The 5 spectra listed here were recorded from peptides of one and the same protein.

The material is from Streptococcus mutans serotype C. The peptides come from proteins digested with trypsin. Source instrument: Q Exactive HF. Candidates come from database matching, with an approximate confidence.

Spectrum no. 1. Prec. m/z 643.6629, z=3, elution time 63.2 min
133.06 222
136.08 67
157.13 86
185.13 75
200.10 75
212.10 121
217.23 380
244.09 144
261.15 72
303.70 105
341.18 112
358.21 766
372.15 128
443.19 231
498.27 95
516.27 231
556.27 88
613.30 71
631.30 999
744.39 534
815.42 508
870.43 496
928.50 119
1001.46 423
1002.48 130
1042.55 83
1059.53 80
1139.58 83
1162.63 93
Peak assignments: 631.30 -> y6, 358.21 -> y3, 744.39 -> y7, 815.42 -> y8, 870.43 -> b8, 1001.46 -> b9, 443.19 -> b4, 516.27 -> y5, 244.09 -> b2, 372.15 -> b3, 212.10 -> int. PN, 928.50 -> y9, 341.18 -> y3-NH3, 498.27 -> y5-H2O, 556.27 -> b5, 157.13 -> int. AI-CO, 1059.53 -> y10, 185.13 -> int. AI, 200.10 -> int. QA, 261.15 -> y2, 613.30 -> y6-H2O
Likeliest peptide: DQQAIDKAMIALDGTPNK
Posterior probability: 0.99

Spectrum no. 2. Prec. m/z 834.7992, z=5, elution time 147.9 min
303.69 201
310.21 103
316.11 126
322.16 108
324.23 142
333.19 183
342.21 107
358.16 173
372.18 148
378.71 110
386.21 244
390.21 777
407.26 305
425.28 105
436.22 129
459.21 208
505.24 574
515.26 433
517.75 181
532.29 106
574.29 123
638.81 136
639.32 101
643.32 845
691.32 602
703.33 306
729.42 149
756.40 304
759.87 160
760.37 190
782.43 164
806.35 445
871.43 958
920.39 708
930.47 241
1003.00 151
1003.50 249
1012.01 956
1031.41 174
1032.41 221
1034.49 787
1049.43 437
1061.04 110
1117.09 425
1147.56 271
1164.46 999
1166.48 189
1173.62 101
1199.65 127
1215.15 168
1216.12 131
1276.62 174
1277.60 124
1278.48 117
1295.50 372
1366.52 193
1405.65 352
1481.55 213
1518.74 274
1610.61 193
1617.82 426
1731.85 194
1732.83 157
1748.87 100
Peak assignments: 1164.46 -> y9, 871.43 -> b8, 1012.01 -> b17 2+, 643.32 -> b6, 1034.49 -> b9, 390.21 -> y3, 920.39 -> y7, 691.32 -> y5, 505.24 -> y4, 806.35 -> y6, 1049.43 -> y8, 515.26 -> b5, 1617.82 -> b14, 1117.09 -> b19 2+, 1295.50 -> y10, 1405.65 -> b12, 703.33 -> b12 2+, 756.40 -> b7, 1518.74 -> b13, 1003.50 -> b17-NH3 2+, 386.21 -> b4, 930.47 -> b16 2+, 1032.41 -> y8-NH3, 1481.55 -> y12, 459.21 -> int. TIED, 1731.85 -> b15, 1366.52 -> y11, 1610.61 -> y13, 760.37 -> b13 2+ iso1, 333.19 -> y2, 517.75 -> b9 2+, 1276.62 -> b11, 358.16 -> int. IED, 1215.15 -> b21-H2O 2+, 759.87 -> b13 2+, 1003.00 -> b17-H2O 2+, 372.18 -> int. IEE, 324.23 -> int. PII, 638.81 -> b11 2+, 436.22 -> b8 2+, 316.11 -> int. EDA, 574.29 -> b10 2+, 1278.48 -> y10-NH3, 378.71 -> b7 2+, 322.16 -> b6 2+, 342.21 -> int. VNK, 425.28 -> int. PIIT, 1173.62 -> b20 2+
Likeliest peptide: RSAAEQIDYIEELVNKYPIITIEDAMDENDWDGWK
Posterior probability: 0.99

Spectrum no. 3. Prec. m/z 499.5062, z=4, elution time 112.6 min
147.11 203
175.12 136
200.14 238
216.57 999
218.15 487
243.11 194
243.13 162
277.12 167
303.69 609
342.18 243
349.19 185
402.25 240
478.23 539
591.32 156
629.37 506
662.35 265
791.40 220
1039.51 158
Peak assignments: 478.23 -> y4, 218.15 -> y2, 662.35 -> y6, 342.18 -> b3, 200.14 -> y2-H2O, 791.40 -> y7, 147.11 -> y1, 243.11 -> int. NQ, 349.19 -> y3, 277.12 -> int. FE, 243.13 -> int. IE, 1039.51 -> y9, 591.32 -> y5
Likeliest peptide: VNQIGTLTETFEAIEMAK
Posterior probability: 0.99

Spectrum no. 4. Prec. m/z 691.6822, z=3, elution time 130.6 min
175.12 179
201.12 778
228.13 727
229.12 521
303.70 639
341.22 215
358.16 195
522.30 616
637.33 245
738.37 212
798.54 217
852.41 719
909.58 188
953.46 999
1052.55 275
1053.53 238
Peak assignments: 953.46 -> y8, 201.12 -> int. VT, 228.13 -> b2, 852.41 -> y7, 522.30 -> y4, 1052.55 -> y9, 637.33 -> y5, 341.22 -> b3, 738.37 -> y6, 175.12 -> y1
Likeliest peptide: VQLVGDDFFVTNTDYLAR
Posterior probability: 0.99

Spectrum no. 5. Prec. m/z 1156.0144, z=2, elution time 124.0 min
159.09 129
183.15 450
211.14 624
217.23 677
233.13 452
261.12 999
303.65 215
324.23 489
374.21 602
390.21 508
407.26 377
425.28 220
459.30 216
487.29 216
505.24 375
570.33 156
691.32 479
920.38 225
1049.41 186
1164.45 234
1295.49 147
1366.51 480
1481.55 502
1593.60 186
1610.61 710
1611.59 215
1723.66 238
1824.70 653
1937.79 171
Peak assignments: 261.12 -> b2, 1610.61 -> y13, 1824.70 -> y15, 211.14 -> int. PI, 374.21 -> b3, 390.21 -> y3, 1481.55 -> y12, 324.23 -> int. PII, 1366.51 -> y11, 691.32 -> y5, 233.13 -> a2, 183.15 -> int. PI-CO, 505.24 -> y4, 1723.66 -> y14, 1164.45 -> y9, 920.38 -> y7, 425.28 -> int. PIIT, 487.29 -> b4, 1049.41 -> y8, 1593.60 -> y13-NH3, 1937.79 -> y16, 570.33 -> b5-H2O, 1295.49 -> y10, 159.09 -> imm(W)
Likeliest peptide: YPIITIEDAMDENDWDGWK
Posterior probability: 0.99

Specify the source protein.
Enolase (eno, Q8DTS9).

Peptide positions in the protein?
DQQAIDKAMIALDGTPNK (86-103), RSAAEQIDYIEELVNKYPIITIEDAMDENDWDGWK (267-301), YPIITIEDAMDENDWDGWK (283-301), VQLVGDDFFVTNTDYLAR (311-328), VNQIGTLTETFEAIEMAK (342-359).

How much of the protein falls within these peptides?
89 of the 432 residues, or 21%.